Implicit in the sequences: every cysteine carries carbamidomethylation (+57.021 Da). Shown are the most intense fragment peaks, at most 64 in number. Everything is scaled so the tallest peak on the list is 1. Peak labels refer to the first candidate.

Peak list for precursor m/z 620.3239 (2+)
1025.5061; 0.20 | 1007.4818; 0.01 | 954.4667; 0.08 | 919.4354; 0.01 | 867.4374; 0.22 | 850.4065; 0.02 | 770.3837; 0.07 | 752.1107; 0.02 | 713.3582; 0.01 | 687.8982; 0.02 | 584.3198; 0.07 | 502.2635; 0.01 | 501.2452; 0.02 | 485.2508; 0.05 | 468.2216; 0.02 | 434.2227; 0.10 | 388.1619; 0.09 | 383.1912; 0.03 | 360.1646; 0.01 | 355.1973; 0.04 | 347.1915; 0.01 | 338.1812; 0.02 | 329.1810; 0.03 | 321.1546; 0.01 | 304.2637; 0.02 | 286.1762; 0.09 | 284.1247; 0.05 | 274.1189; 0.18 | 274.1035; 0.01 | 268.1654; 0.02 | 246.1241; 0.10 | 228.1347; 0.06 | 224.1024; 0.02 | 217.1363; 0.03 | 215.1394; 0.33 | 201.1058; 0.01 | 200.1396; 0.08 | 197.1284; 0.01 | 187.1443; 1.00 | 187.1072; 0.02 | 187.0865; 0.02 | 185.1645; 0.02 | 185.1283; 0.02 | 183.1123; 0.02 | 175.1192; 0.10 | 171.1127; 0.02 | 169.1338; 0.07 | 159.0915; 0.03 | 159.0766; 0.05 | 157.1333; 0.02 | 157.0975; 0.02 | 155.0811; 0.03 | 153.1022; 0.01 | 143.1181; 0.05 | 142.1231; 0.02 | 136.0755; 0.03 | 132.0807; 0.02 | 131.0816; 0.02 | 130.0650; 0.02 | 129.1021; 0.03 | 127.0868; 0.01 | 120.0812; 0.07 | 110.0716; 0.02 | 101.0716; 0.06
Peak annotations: 175.12 -> y1 +R; 338.18 -> y2 +Y; 485.25 -> y3 +F; 584.32 -> y4 +V; 713.36 -> y5 +E; 770.38 -> y6 +G; 867.44 -> y7 +P; 434.22 -> y7 2+; 954.47 -> y8 +S; 1025.51 -> y9 +A; 215.14 -> b2 +TL; 286.18 -> b3 +A; 321.15 -> y2-NH3; 468.22 -> y3-NH3; 850.41 -> y7-NH3; 197.13 -> b2-H2O; 268.17 -> b3-H2O; 355.20 -> b4-H2O; 187.14 -> a2; 127.09 -> PG-CO internal; 131.08 -> AS-CO internal; 155.08 -> PG internal; 157.13 -> LA-CO internal; 159.08 -> AS internal; 185.13 -> LA internal; 284.12 -> PGE internal; 383.19 -> PGEV internal; 120.08 -> immonium F; 136.08 -> immonium Y
Peptide candidates:
#1 TLASPGEVFYR | high, 99%
Precursor mass error: +3.0 ppm
Intensity explained: 70%
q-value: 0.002
Order not shown by the fragments: T1-L2

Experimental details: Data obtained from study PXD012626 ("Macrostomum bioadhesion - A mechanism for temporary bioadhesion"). Sample from Macrostomum lignano. The sample: strain: DV1. Peptides were produced with trypsin as the protease. Measured on Q Exactive (HCD).